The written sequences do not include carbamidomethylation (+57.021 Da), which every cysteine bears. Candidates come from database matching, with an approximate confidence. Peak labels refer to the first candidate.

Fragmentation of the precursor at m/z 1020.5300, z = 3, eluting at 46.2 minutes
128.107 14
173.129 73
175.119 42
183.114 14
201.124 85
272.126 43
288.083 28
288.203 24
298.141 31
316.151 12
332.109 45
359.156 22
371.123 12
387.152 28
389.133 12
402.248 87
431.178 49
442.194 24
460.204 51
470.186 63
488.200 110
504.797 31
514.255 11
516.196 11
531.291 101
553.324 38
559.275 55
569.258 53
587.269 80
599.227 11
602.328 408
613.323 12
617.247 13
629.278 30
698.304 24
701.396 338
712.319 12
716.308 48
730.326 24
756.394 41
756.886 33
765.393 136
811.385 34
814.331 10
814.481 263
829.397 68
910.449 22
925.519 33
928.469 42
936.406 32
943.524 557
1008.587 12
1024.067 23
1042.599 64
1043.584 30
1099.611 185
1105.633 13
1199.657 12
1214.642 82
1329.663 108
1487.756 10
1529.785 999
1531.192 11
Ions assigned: y1 (175.119) | y2 (288.203) | y3 (402.248) | y4 (531.291) | y5 (602.328) | y6 (701.396) | y7 (814.481) | y8 (943.524) | y9 (1042.599) | y10 (1099.611) | y11 (1214.642) | y12 (1329.663) | y14 (1529.785) | y14(2+) (765.393) | b2 (201.124) | y8-H2O (925.519) | y14-H2O(2+) (756.394) | b2-H2O (183.114) | b15-H2O(2+) (756.886) | a2 (173.129) | int(DGV) (272.126) | int(DDG) (288.083) | int(VTD-H2O) (298.141) | int(VTD) (316.151) | int(TDD) (332.109) | int(DDGV) (387.152) | int(TDDG) (389.133) | int(VTDD) (431.178)
Proposed peptide: SLPN[+0.9840]LTALSLSGCSKVTDDGVELVAENLR [fairly high, 85%]; SLPNLTALSLSGCSKVTDDGVELVAENLR at M+1 [very low, 10%]
The 1 Da shift has two readings: isotope or deamidation.
PTMs: deamidation on N4
Molecular formula: C129H219N35O48S
Calculated monoisotopic mass: 3058.5492 Da
Error: +6.2 ppm
Bonds covered: 14 of 28
Species: Homo sapiens
Observed mass: 3058.568 Da

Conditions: Sample organism: Homo sapiens. Fragmentation by HCD.